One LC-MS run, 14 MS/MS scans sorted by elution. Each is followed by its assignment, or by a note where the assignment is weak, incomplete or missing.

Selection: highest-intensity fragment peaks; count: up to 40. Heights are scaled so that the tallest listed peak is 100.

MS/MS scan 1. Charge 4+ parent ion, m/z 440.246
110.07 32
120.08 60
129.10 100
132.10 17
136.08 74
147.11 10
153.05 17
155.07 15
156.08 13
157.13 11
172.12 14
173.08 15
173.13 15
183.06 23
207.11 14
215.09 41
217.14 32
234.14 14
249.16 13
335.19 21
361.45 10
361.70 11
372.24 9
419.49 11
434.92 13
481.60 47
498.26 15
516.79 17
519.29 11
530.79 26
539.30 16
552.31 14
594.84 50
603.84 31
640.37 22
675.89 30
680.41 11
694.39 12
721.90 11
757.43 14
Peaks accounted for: 640.37 -> y11^2+, 675.89 -> y12^2+ +A, 757.43 -> y13^2+ +Y, 217.14 -> a2, 120.08 -> Imm-F, 136.08 -> Imm-Y
Best match: MIYASSKDAIKKKFQ, 0.60
Precursor neutral mass: 1756.955 Da

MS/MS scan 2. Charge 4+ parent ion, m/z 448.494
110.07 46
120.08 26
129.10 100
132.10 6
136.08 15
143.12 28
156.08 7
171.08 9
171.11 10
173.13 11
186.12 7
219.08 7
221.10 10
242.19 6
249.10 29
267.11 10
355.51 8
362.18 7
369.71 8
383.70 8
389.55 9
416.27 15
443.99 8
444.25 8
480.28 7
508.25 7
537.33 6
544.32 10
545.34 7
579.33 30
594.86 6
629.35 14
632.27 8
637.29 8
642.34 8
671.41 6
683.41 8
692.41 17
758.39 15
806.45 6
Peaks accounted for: 132.10 -> y1 +L, 416.27 -> y3 +RQ, 579.33 -> y4 +Y, 692.41 -> y5 +L, 806.45 -> y6 +N, 642.34 -> y10^2+, 267.11 -> b2 +EH, 249.10 -> b2-H2O, 362.18 -> b3-H2O, 443.99 -> precursor-H2O^4+, 242.19 -> int(IK), 110.07 -> Imm-H, 120.08 -> Imm-F, 136.08 -> Imm-Y, 444.25 -> precursor-H2O^4+ isotope
Best match: EHIKSFDKNLYRQL, 0.99
Explained intensity: 42% | Protein match: DNA replication licensing factor MCM4 (MCM4, P33991) | Precursor neutral mass: 1789.947 Da | Residues whose order the peaks leave open: E1-H2, I3-K4, S5-K8, R12-Q13

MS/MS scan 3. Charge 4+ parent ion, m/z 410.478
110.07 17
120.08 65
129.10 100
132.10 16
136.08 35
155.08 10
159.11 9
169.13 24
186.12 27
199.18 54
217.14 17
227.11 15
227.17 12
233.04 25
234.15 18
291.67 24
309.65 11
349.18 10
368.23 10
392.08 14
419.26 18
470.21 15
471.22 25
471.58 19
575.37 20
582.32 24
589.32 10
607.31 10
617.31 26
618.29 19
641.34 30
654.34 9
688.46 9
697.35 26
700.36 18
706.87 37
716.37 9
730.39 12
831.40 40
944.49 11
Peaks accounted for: 234.15 -> y2 +KS, 419.26 -> y4 +GK, 582.32 -> y5 +Y, 291.67 -> y5^2+, 697.35 -> y6 +D, 349.18 -> y6^2+, 641.34 -> y11^2+, 706.87 -> y12^2+ +M, 471.58 -> y12^3+, 227.17 -> b2 +LL, 199.18 -> a2, 136.08 -> Imm-Y
Best match: LLMERLSVDYGKKS, 0.90
Explained intensity: 34% | Precursor neutral mass: 1637.883 Da | Residues whose order the peaks leave open: E4-V8, G11-K12, K13-S14

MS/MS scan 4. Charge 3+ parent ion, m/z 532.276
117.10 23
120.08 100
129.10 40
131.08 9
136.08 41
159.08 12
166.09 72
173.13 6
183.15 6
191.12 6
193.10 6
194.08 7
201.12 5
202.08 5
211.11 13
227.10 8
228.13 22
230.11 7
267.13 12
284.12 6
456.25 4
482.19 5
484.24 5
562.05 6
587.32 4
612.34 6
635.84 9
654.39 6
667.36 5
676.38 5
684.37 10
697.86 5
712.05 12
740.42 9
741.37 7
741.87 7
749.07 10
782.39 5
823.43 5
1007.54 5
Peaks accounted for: 823.43 -> y6, 697.86 -> y12^2+, 741.37 -> y13^2+ +S, 201.12 -> b2 +IS, 173.13 -> a2, 136.08 -> Imm-Y, 741.87 -> y13^2+ isotope
Best match: ISNASDALDKIRYE, 0.90
Explained intensity: 14% | Precursor neutral mass: 1593.806 Da | Residues whose order the peaks leave open: N3-L8, D9-E14

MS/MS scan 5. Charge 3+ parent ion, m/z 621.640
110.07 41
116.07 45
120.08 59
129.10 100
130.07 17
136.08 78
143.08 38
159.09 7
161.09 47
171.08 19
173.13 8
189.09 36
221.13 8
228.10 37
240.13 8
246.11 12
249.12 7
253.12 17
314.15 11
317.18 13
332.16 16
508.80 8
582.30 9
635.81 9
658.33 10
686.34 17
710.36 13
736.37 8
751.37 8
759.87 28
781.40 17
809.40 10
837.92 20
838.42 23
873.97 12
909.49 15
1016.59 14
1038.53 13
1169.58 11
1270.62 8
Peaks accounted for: 332.16 -> y4, 582.30 -> y6 +HL, 710.36 -> y8 +GA, 781.40 -> y9 +A, 909.49 -> y10 +K, 1038.53 -> y11 +E, 1169.58 -> y12 +M, 1270.62 -> y13 +T, 635.81 -> y13^2+, 686.34 -> y14^2+ +T, 759.87 -> y15^2+ +F, 809.40 -> y16^2+ +V, 837.92 -> y17^2+ +G, 189.09 -> b2 +ST, 246.11 -> b3 +G, 314.15 -> y4-H2O, 171.08 -> b2-H2O, 228.10 -> b3-H2O, 161.09 -> a2, 221.13 -> int(FT-CO), 249.12 -> int(FT), 110.07 -> Imm-H, 120.08 -> Imm-F, 838.42 -> y17^2+ isotope
Best match: STGVFTTMEKAGAHLQGGA, 0.99
Explained intensity: 55% | Protein match: Glyceraldehyde-3-phosphate dehydrogenase (GAPDH, P04406) | Precursor neutral mass: 1861.898 Da | Residues whose order the peaks leave open: S1-T2, G12-A13, H14-L15, Q16-A19

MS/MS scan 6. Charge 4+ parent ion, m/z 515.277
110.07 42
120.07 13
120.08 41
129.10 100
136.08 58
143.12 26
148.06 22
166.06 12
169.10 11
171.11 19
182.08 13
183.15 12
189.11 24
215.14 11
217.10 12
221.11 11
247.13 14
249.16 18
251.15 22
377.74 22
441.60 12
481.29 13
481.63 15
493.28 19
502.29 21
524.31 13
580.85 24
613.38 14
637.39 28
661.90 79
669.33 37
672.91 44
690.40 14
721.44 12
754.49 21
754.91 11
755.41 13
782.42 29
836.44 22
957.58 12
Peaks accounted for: 120.07 -> y1 +T, 221.11 -> y2 +T, 957.58 -> y8, 690.40 -> y11^2+ +HWV, 754.91 -> y12^2+ +E, 836.44 -> y13^2+ +Y, 217.10 -> b2 +LC, 669.33 -> b11-NH3^2+, 189.11 -> a2, 110.07 -> Imm-H, 136.08 -> Imm-Y
Best match: LCAVYEHWVPREKILTT, 0.90
Explained intensity: 27% | Protein match: UDP-glucose 6-dehydrogenase (UGDH, O60701) | Precursor neutral mass: 2057.079 Da | Residues whose order the peaks leave open: L1-C2, A3-V4, H7-V9, P10-L15

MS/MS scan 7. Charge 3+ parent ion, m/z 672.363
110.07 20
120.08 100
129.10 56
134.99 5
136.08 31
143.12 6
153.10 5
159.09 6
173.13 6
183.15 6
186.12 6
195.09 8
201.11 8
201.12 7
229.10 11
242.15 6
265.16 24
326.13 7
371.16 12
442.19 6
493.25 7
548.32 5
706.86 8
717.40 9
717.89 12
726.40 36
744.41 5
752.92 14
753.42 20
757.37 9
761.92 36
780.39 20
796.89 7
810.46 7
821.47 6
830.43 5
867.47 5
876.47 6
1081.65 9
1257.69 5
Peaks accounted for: 265.16 -> y2 +FV, 493.25 -> y4 +PM, 1081.65 -> b11, 726.40 -> b15^2+, 761.92 -> b16^2+ +A, 810.46 -> b17^2+ +P, 717.40 -> b15-H2O^2+, 717.89 -> b15-NH3^2+, 752.92 -> b16-H2O^2+, 753.42 -> b16-NH3^2+, 173.13 -> int(IS-CO), 201.11 -> int(PM-CO), 201.12 -> int(IS), 229.10 -> int(PM), 371.16 -> int(PSAD), 120.08 -> Imm-F
Best match: QGGAKRVIISAPSADAPMFV, 0.90
Explained intensity: 56% | Protein match: Glyceraldehyde-3-phosphate dehydrogenase (GAPDH, P04406) | Precursor neutral mass: 2014.067 Da | Residues whose order the peaks leave open: Q1-A11, P12-D15, F19-V20

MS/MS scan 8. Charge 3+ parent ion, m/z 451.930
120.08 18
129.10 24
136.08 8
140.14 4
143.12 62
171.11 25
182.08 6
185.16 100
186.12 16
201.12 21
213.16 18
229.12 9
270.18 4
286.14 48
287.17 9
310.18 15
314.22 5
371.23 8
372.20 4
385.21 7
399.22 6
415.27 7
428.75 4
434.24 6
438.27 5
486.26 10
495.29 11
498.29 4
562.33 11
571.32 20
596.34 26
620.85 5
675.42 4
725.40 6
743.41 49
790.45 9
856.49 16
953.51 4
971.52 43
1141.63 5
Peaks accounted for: 182.08 -> y1 +Y, 310.18 -> y2 +K, 438.27 -> y3 +K, 495.29 -> y4 +G, 596.34 -> y5 +T, 743.41 -> y6 +F, 372.20 -> y6^2+, 856.49 -> y7 +I, 428.75 -> y7^2+, 971.52 -> y8 +D, 486.26 -> y8^2+, 1141.63 -> y10 +GI, 571.32 -> y10^2+, 620.85 -> y11^2+ +V, 213.16 -> b2 +LV, 270.18 -> b3 +G, 498.29 -> b5 +ID, 725.40 -> y6-H2O, 953.51 -> y8-H2O, 185.16 -> a2, 143.12 -> int(GI-CO), 171.11 -> int(GI), 186.12 -> int(GK), 201.12 -> int(ID-CO), 229.12 -> int(ID), 286.14 -> int(GID), 287.17 -> int(TGK), 314.22 -> int(GKK), 385.21 -> int(VGID), 399.22 -> int(GIDI), 415.27 -> int(TGKK), 434.24 -> int(FTGK), 120.08 -> Imm-F, 136.08 -> Imm-Y
Best match: LVGIDIFTGKKY, 0.99
Explained intensity: 91% | Precursor neutral mass: 1352.768 Da | Residues whose order the peaks leave open: none

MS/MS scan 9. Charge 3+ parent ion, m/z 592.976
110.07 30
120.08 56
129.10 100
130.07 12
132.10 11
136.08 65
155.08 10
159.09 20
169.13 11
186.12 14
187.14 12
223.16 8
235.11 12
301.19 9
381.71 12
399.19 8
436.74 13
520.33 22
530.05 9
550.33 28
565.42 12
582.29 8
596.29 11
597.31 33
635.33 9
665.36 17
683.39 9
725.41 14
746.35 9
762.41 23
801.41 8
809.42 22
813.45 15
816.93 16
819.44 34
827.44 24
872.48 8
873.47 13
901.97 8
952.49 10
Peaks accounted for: 132.10 -> y1 +L, 550.33 -> y4 +YRV, 665.36 -> y5 +D, 762.41 -> y6 +P, 381.71 -> y6^2+, 819.44 -> y7 +G, 520.33 -> b5, 683.39 -> b6 +Y, 827.44 -> b8 +SG, 223.16 -> a2, 155.08 -> int(GP), 110.07 -> Imm-H, 136.08 -> Imm-Y
Best match: HIGLVYSGMGPDYRVL, 0.99
Explained intensity: 38% | Protein match: Proteasome subunit alpha type-2 (PSMA2, P25787) | Precursor neutral mass: 1775.906 Da | Residues whose order the peaks leave open: H1-V5, S7-G8, Y13-V15

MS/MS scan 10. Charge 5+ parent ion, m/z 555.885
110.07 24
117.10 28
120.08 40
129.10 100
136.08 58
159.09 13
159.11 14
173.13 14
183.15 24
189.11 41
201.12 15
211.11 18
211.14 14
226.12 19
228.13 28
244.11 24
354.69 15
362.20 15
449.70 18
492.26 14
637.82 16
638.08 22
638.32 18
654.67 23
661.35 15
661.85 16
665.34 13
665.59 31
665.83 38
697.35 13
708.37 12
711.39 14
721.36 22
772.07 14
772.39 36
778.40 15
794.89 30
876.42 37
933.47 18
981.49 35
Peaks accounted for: 362.20 -> y4, 708.37 -> y7 +SMK, 354.69 -> y7^2+, 721.36 -> y13^2+, 794.89 -> y14^2+ +F, 876.42 -> y15^2+ +Y, 981.49 -> y17^2+ +PL, 654.67 -> y17^3+, 228.13 -> b2 +VQ, 211.11 -> b2-NH3, 120.08 -> Imm-F, 136.08 -> Imm-Y
Best match: VQCIQNKPLYFADRLYDSMKGKGT, 0.90
Explained intensity: 34% | Protein match: Annexin A2 (ANXA2, P07355) | Precursor neutral mass: 2774.389 Da | Residues whose order the peaks leave open: V1-Q2, C3-K7, P8-L9, A12-D17, S18-K20, G21-T24

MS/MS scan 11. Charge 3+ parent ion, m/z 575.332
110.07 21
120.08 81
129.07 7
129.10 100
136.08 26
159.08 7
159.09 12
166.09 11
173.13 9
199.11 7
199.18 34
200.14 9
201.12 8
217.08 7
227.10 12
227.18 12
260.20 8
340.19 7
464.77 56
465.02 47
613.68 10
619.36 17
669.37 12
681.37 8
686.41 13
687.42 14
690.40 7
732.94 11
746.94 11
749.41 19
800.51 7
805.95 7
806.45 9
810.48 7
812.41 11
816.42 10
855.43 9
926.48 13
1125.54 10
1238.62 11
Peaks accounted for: 260.20 -> y2 +KL, 686.41 -> y6, 749.41 -> y14^2+, 805.95 -> y15^2+ +L, 227.18 -> b2 +LL, 810.48 -> b8, 199.18 -> a2, 806.45 -> y15^2+ isotope
Best match: LLAGLRGEPMPSELKL, 0.90
Explained intensity: 16% | Protein match: Glyoxylate reductase/hydroxypyruvate reductase (GRHPR, Q9UBQ7) | Precursor neutral mass: 1722.974 Da | Residues whose order the peaks leave open: A3-E8, P9-M10, P11-L14, K15-L16

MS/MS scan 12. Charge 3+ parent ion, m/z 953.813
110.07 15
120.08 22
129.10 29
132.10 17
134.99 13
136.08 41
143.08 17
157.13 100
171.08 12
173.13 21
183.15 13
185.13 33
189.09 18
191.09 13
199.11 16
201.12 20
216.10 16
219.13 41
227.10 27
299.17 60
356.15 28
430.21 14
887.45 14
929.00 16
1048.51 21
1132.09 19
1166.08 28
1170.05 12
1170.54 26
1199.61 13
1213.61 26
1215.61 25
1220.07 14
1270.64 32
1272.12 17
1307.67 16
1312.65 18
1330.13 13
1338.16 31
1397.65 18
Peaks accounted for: 132.10 -> y1 +I, 219.13 -> y2 +S, 929.00 -> y15^2+, 1166.08 -> y19^2+, 1215.61 -> y20^2+ +V, 1338.16 -> y22^2+ +NM, 185.13 -> b2 +AI, 299.17 -> b3 +N, 430.21 -> b4 +M, 1132.09 -> b19^2+, 1213.61 -> b20^2+ +Y, 1270.64 -> b21^2+ +N, 201.12 -> y2-H2O, 1272.12 -> y21-H2O^2+, 157.13 -> a2, 171.08 -> int(TS-H2O), 189.09 -> int(TS), 216.10 -> int(NT), 120.08 -> Imm-F, 136.08 -> Imm-Y
Best match: AINMVTEEDKRTLRDIETFYNTSI, 0.90
Explained intensity: 62% | Protein match: Eukaryotic initiation factor 4A-I (EIF4A1, P60842) | Precursor neutral mass: 2858.417 Da | Residues whose order the peaks leave open: A1-I2, T6-D9, K10-F19

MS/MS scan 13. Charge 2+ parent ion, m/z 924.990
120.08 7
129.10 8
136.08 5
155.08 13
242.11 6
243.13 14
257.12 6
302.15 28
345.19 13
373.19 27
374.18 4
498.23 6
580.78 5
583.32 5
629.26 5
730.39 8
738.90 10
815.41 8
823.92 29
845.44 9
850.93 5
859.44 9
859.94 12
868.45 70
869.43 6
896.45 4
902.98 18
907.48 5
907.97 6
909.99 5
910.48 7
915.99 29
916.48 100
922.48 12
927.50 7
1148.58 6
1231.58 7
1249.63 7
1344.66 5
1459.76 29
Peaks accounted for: 922.48 -> y8, 738.90 -> y13^2+, 155.08 -> b2 +PG, 302.15 -> b3 +F, 373.19 -> b4 +A, 583.32 -> b6 +PL, 927.50 -> b9 +TSR, 823.92 -> b15^2+, 859.44 -> b16^2+ +A, 1148.58 -> y10-NH3, 1249.63 -> y11-NH3, 1459.76 -> y13-NH3, 730.39 -> y13-NH3^2+, 910.48 -> b9-NH3, 815.41 -> b15-NH3^2+, 850.93 -> b16-NH3^2+, 345.19 -> a4, 915.99 -> precursor-H2O^2+, 916.48 -> precursor-NH3^2+, 257.12 -> int(QQ), 120.08 -> Imm-F, 136.08 -> Imm-Y, 859.94 -> b16^2+ isotope
Best match: PGFAPLTSRGSQQYRAL, 0.90
Explained intensity: 67% | Precursor neutral mass: 1847.965 Da | Residues whose order the peaks leave open: P1-G2, P5-L6, T7-R9, G10-R15

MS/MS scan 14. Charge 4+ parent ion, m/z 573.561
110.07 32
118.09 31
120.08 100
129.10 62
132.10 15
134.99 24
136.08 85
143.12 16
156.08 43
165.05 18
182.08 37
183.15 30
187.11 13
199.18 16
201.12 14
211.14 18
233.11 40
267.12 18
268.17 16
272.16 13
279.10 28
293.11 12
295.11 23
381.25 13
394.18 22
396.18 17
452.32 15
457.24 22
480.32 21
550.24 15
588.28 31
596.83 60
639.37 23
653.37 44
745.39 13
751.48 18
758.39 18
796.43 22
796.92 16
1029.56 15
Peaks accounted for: 156.08 -> y1 +H, 457.24 -> y4 +TTV, 588.28 -> y5 +M, 758.39 -> y7 +GL, 211.14 -> b2 +PL, 596.83 -> b11^2+, 653.37 -> b12^2+ +I, 183.15 -> a2, 110.07 -> Imm-H, 120.08 -> Imm-F
Best match: PLAKVIHDNFGIVEGLMTTVH, 0.90
Explained intensity: 37% | Protein match: Glyceraldehyde-3-phosphate dehydrogenase (GAPDH, P04406) | Precursor neutral mass: 2290.215 Da | Residues whose order the peaks leave open: P1-L2, A3-G11, V13-E14, G15-L16, T18-V20

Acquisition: Species in the dataset: Escherichia coli and Homo sapiens. The study asks whether proteasome-derived peptides act as antimicrobial defense peptides and how proteasome composition changes during bacterial infection. A549 lung epithelial cells were infected with Salmonella enterica for 1 or 4 hours in triplicate and analysed by whole-cell shotgun proteomics, peptidomics of proteasome-derived peptides (MAPP) and proteasome pull-down proteomics. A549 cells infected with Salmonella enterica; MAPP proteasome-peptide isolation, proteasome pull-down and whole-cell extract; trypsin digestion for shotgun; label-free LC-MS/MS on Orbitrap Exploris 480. Sample conditions: strain: A549; material: cells. The peptides under study were measured in the absence of a protease digestion step. Instrument = Orbitrap Exploris 480; fragmentation = HCD.